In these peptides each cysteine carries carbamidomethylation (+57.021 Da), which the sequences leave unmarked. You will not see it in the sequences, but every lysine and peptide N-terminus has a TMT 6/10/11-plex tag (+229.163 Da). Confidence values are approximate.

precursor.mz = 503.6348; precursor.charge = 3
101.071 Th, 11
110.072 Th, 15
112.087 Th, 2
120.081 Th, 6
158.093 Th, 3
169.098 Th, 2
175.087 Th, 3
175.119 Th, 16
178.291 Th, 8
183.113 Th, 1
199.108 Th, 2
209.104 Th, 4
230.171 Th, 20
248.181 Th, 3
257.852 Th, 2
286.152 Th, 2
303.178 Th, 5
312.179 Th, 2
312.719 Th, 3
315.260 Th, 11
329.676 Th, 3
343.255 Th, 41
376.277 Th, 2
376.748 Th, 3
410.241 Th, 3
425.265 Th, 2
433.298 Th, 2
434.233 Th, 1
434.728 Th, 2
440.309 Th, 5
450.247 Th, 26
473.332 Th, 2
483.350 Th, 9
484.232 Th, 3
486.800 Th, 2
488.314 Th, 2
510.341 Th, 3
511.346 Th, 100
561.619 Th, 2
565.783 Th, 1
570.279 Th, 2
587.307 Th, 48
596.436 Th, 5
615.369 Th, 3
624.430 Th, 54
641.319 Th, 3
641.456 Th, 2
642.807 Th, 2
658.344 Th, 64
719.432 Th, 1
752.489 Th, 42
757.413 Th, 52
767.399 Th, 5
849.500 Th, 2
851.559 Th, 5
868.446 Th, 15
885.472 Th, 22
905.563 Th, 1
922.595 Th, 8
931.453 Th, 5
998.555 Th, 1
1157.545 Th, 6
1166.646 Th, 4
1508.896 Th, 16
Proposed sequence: IPALQVAHFQR (prob. 99%)
Error: -0.0 ppm | Backbone bonds with an ion: 10 of 10 | Order taken from the database: none
Fragment ions:
101.071 Th, 11 immonium Q
110.072 Th, 15 immonium H
112.087 Th, 2 immonium R-NH3
120.081 Th, 6 immonium F
158.093 Th, 3 y1-NH3
169.098 Th, 2 internal PA
175.087 Th, 3 n/a
175.119 Th, 16 y1
178.291 Th, 8 n/a
183.113 Th, 1 n/a
199.108 Th, 2 n/a
209.104 Th, 4 internal AH
230.171 Th, 20 cleaved tag
248.181 Th, 3 n/a
257.852 Th, 2 n/a
286.152 Th, 2 y2-NH3
303.178 Th, 5 y2
312.179 Th, 2 n/a
312.719 Th, 3 n/a
315.260 Th, 11 a1
329.676 Th, 3 y5++
343.255 Th, 41 b1
376.277 Th, 2 n/a
376.748 Th, 3 n/a
410.241 Th, 3 internal PALQ
425.265 Th, 2 n/a
433.298 Th, 2 n/a
434.233 Th, 1 n/a
434.728 Th, 2 y7-NH3++
440.309 Th, 5 b2
450.247 Th, 26 y3
473.332 Th, 2 n/a
483.350 Th, 9 a3
484.232 Th, 3 internal AHFQ
486.800 Th, 2 n/a
488.314 Th, 2 n/a
510.341 Th, 3 n/a
511.346 Th, 100 b3
561.619 Th, 2 n/a
565.783 Th, 1 n/a
570.279 Th, 2 y4-NH3
587.307 Th, 48 y4
596.436 Th, 5 a4
615.369 Th, 3 n/a
624.430 Th, 54 b4
641.319 Th, 3 y5-NH3
641.456 Th, 2 n/a
642.807 Th, 2 n/a
658.344 Th, 64 y5
719.432 Th, 1 n/a
752.489 Th, 42 b5
757.413 Th, 52 y6
767.399 Th, 5 n/a
849.500 Th, 2 n/a
851.559 Th, 5 b6
868.446 Th, 15 y7-NH3
885.472 Th, 22 y7
905.563 Th, 1 b7-NH3
922.595 Th, 8 b7
931.453 Th, 5 n/a
998.555 Th, 1 y8
1157.545 Th, 6 n/a
1166.646 Th, 4 y10
1508.896 Th, 16 prec

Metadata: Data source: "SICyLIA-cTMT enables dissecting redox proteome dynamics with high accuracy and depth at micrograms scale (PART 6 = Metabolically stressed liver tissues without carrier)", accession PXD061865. The origin of the sample is Mus musculus. Sample conditions: strain: C57BL/6J background; material: liver; tmt channels: wild type and ob/ob mouse livers. Digestion of the proteins employed trypsin. The instrument in this experiment was Orbitrap Fusion Lumos. Note that fragments of known charge are reported as if singly charged.